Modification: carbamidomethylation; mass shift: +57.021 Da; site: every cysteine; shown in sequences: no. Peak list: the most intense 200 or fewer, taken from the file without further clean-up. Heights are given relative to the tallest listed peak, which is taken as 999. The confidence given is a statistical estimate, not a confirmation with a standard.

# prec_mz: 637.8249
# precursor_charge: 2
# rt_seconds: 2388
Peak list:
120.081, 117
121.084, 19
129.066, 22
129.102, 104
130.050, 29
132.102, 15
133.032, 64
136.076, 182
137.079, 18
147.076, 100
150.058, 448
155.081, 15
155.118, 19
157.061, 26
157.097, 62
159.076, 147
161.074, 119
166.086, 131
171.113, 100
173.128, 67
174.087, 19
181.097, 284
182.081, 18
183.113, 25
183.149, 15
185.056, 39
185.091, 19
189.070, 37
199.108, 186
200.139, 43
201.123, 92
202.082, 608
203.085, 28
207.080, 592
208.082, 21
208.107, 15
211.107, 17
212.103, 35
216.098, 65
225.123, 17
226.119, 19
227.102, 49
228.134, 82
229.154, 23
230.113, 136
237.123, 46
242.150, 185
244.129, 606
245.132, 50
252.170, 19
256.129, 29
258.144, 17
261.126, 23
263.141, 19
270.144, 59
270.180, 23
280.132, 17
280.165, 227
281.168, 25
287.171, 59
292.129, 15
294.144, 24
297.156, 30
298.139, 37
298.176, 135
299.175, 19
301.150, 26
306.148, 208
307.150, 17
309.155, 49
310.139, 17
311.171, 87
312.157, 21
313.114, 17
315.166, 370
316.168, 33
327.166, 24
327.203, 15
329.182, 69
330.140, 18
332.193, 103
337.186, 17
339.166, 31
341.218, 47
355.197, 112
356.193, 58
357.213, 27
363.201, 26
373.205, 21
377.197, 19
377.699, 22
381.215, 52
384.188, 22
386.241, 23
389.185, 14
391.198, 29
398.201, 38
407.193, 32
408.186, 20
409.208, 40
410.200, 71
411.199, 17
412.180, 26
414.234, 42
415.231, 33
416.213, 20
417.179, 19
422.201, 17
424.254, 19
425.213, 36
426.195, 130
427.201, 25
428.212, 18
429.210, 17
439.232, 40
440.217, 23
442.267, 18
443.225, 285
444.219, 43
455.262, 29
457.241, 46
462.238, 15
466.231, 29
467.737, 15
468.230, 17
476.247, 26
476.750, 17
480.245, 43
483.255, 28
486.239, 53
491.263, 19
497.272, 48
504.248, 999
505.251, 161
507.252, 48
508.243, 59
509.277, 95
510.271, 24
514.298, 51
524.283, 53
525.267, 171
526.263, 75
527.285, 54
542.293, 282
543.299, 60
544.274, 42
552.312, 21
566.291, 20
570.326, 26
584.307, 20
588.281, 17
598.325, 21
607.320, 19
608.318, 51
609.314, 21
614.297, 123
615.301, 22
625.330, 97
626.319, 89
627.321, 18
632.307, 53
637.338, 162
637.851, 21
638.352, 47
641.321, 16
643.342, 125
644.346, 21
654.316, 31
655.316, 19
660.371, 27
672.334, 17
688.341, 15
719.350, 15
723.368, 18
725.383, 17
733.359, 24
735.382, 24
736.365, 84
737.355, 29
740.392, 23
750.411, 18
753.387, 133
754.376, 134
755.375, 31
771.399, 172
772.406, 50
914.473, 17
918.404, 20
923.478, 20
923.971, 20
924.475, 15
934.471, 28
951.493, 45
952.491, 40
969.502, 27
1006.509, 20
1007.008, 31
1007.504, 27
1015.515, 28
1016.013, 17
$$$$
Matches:
1. SNLQVTQPTVGM, secure, 99%
Modified residues: none
Elemental formula: C53H91N15O19S
Theoretical neutral mass: 1273.6336 Da
Protein: Small ribosomal subunit protein eS17 (RPS17, P08708)
Residues: 115-126
Protein's organism: Homo sapiens
Termini: one end was not made by the enzyme
Order not shown by the fragments: S1-N2
Matched peaks: y1 (150.058), y2 (207.080), y3 (306.148), y4 (407.193), y5 (504.248), y6 (632.307), y7 (733.359), b2 (202.082), b3 (315.166), b4 (443.225), b5 (542.293), b6 (643.342), b7 (771.399), b9 (969.502), y2-H2O (189.070), y4-H2O (389.185), y5-H2O (486.239), y6-H2O (614.297), b2-NH3 (185.056), b3-H2O (297.156), b3-NH3 (298.139), b4-H2O (425.213), b4-NH3 (426.195), b5-H2O (524.283), b5-NH3 (525.267), b6-H2O (625.330), b6-NH3 (626.319), b7-H2O (753.387), b7-NH3 (754.376), b9-H2O (951.493), a2 (174.087), a3 (287.171), a4 (415.231), a5 (514.298), int(VG-CO) (129.102), int(VG) (157.097), int(PT-CO) (171.113), int(VT-CO) (173.128), int(PT-H2O) (181.097), int(VT-H2O) (183.113), int(PT) (199.108), int(NL-CO) (200.139), int(VT) (201.123), int(TQ-H2O) (212.103), int(QP) (226.119), int(NL) (228.134), int(TQ) (230.113), int(LQ) (242.150), int(TVG) (258.144), int(PTV-H2O) (280.165), int(PTV) (298.176), int(TQP-H2O) (309.155), int(QVT-H2O) (311.171), int(TQP) (327.166), int(QVT) (329.182), int(LQV) (341.218), int(PTVG) (355.197), int(NLQ) (356.193), int(TQPT) (428.212), int(LQVT) (442.267), int(NLQV) (455.262), int(QVTQ) (457.241), b2 isotope (203.085), y2 isotope (208.082), int(PTV-H2O) isotope (281.168), y3 isotope (307.150), b3 isotope (316.168), b4-NH3 isotope (427.201), y5 isotope (505.251), b5 isotope (543.299), y6-H2O isotope (615.301), b6-NH3 isotope (627.321), b6 isotope (644.346), b7-NH3 isotope (755.375), b7 isotope (772.406), b9-H2O isotope (952.491)

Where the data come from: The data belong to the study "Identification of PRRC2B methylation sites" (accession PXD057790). The biological material was derived from Homo sapiens. The sample: strain: HEK 293T; extract: chymotrypsin digest. For digestion, chymotrypsin was used. The peptide ions were fragmented by HCD; the mass spectrometer was Q Exactive.